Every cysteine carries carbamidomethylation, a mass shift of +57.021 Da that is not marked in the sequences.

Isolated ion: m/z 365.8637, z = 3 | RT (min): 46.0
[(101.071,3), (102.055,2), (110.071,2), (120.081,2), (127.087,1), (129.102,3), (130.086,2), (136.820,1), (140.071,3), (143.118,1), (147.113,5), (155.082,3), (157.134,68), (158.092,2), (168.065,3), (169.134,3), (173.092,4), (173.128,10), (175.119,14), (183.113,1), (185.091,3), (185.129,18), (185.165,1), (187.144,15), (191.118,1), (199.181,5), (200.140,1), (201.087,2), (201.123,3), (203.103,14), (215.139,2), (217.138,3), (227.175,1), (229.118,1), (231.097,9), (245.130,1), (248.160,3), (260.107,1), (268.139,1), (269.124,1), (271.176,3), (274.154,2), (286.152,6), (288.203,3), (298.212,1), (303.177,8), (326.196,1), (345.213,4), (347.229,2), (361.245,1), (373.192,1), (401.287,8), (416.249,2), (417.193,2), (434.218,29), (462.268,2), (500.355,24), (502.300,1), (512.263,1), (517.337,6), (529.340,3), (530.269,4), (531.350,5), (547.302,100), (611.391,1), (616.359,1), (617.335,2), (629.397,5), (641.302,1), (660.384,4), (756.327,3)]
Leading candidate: IILDEAHER
Chance of being right: 65%
Measured neutral mass: 1094.569 Da
Assigned peaks: 102.055 -> Imm-E, 110.071 -> Imm-H, 158.092 -> y1-NH3, 175.119 -> y1, 199.181 -> a2, 227.175 -> b2, 286.152 -> y2-H2O, 512.263 -> y4, 641.302 -> y5, 756.327 -> y6

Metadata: Digestion of the proteins employed trypsin. Acquired with HCD fragmentation.